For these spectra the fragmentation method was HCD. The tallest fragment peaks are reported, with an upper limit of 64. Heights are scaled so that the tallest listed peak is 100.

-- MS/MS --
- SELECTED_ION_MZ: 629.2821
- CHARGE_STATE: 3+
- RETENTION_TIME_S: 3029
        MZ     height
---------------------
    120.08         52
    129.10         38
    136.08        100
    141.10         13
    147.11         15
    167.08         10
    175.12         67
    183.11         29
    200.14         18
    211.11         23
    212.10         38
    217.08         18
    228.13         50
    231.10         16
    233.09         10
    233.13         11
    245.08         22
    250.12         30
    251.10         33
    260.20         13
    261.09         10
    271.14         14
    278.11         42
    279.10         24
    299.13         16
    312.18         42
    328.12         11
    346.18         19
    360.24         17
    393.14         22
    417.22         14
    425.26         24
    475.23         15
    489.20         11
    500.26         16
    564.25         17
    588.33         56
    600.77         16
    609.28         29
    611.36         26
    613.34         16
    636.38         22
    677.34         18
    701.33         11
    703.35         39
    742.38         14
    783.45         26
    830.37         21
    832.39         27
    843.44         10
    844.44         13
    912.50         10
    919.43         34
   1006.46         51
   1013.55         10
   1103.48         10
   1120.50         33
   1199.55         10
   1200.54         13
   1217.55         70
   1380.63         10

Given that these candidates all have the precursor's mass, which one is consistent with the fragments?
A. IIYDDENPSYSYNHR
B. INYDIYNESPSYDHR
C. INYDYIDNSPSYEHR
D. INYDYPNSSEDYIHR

D; INYDYPNSSEDYIHR. In terms of matched b and y ions, the counts are 2 for A, 4 for B, 6 for C and 12 for D.

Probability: 0.99
Interpreted peaks: 136.08 = imm(Y) | 1217.55 = y(10) | 175.12 = y(1) | 588.33 = y(4) | 1006.46 = y(8) | 228.13 = b(2) | 278.11 = int NY | 312.18 = y(2) | 703.35 = y(5) | 212.10 = int PN | 919.43 = y(7) | 1120.50 = y(9) | 251.10 = int YD-CO | 250.12 = int NY-CO | 609.28 = y(10)^2+ | 832.39 = y(6) | 279.10 = int YD | 425.26 = y(3) | 211.11 = b(2)-NH3 | 245.08 = int ED | 393.14 = int NYD | 217.08 = int SE | 200.14 = a(2) | 299.13 = int PNS | 600.77 = y(10)-NH3^2+ | 489.20 = b(4)-NH3 | 1199.55 = y(10)-H2O | 1103.48 = y(9)-NH3